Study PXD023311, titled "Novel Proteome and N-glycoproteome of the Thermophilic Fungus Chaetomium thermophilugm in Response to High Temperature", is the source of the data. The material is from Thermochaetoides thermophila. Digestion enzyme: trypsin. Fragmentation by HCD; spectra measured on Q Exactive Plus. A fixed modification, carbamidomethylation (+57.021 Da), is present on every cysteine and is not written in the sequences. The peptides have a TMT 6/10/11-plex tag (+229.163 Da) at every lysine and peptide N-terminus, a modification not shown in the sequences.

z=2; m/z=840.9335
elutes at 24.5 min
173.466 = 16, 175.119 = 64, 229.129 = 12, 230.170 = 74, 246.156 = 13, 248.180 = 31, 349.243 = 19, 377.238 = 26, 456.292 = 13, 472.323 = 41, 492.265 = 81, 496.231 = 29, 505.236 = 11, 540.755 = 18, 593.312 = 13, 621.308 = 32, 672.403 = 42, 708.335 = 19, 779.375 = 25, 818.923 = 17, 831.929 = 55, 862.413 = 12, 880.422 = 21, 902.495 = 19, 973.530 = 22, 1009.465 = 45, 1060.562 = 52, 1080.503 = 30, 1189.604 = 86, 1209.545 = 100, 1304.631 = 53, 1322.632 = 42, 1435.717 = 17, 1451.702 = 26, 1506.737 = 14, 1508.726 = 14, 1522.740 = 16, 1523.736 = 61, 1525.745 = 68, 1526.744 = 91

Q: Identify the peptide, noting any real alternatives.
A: FDESATEAELIAR, 0.99

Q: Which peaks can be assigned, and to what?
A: y1 (175.119); y2 (246.156); y4 (472.323); y6 (672.403); y8 (902.495); y9 (973.530); y10 (1060.562); y11 (1189.604); y12 (1304.631); b1 (377.238); b2 (492.265); b3 (621.308); b4 (708.335); b5 (779.375); b6 (880.422); b7 (1009.465); b8 (1080.503); b9 (1209.545); b10 (1322.632); b11 (1435.717); b12 (1506.737); y2-17 (229.129); b6-18 (862.413); a1 (349.243); a3 (593.312); p-18(2+) (831.929); cleaved tag (230.170)